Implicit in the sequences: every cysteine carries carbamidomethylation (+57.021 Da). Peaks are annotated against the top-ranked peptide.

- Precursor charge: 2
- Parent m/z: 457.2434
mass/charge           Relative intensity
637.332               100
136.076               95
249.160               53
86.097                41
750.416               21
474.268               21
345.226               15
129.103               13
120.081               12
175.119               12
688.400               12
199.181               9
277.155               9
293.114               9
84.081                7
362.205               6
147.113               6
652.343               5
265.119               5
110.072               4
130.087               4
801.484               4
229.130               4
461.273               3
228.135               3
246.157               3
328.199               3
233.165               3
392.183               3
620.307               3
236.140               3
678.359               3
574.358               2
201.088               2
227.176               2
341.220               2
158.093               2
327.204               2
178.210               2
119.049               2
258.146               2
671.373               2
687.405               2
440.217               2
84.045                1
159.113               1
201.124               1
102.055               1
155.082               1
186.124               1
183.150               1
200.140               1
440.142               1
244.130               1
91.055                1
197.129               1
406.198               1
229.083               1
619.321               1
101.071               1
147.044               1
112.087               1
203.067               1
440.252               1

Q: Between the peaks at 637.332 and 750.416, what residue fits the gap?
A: The match is leucine or isoleucine (L/I): gap 113.084, residue mass 113.084.

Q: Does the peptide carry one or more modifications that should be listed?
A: Yes. Modification entry: deamidation on N3.

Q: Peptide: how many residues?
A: The peptide is 7 residues long.

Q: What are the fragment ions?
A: 86.097 -> immonium L/I; 112.087 -> immonium R-NH3; 120.081 -> immonium F; 136.076 -> immonium Y; 158.093 -> y1-NH3; 175.119 -> y1; 249.160 -> a2; 277.155 -> b2; 392.183 -> b3; 619.321 -> y5-H2O; 620.307 -> y5-NH3; 637.332 -> y5; 750.416 -> y6

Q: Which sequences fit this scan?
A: {"YIN[Deamidated]IFSR": "secure"}

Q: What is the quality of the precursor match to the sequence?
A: The mass error is +1.9 ppm, as the calculated m/z is 457.2425.

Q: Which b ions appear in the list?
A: b2 and b3.

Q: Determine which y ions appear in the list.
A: y1, y5 and y6.

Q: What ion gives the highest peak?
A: m/z 637.332 corresponds to y5, i.e. the last 5 residues (NIFSR), charge 1+.